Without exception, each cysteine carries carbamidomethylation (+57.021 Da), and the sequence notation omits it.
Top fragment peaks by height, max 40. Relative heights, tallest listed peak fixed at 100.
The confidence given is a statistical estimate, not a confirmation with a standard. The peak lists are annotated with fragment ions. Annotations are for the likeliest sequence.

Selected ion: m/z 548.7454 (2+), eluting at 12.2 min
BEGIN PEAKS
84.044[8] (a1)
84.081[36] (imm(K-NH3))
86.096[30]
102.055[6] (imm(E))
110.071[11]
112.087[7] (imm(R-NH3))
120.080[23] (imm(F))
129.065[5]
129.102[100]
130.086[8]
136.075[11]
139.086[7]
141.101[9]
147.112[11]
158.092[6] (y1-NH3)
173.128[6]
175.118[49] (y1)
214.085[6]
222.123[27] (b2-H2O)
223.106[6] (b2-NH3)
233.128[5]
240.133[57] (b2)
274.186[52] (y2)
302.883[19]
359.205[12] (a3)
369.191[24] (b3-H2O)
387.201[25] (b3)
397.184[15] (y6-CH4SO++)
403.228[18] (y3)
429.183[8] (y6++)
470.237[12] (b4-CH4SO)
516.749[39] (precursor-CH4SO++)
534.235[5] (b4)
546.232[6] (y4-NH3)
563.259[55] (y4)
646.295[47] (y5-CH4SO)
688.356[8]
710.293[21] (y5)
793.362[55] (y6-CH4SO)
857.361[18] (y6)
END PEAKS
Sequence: [Gln->pyro-Glu]-QKFM[Oxidation]CEVR
Probability: 99%
Mods: cyclisation to pyroglutamate on the N-terminus and oxidation on M4
Formula: C46H73N13O14S2
Monoisotopic mass: 1095.4841 Da
Precursor error: -7.2 ppm
Share of listed intensity explained: 73%
Bonds covered: 6 of 7
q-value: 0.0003
Protein match: ATP-dependent RNA helicase A (Dhx9, O70133)
Residues: 32-39
Taxon: Mus musculus
Observed mass: 1095.476 Da

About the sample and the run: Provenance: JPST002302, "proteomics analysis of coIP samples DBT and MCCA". The sample is from Mus musculus. Sample conditions: genotype: wild type; treatment: anti-DBT antibody pull-down. Digestion: trypsin. Measured on Q Exactive (HCD).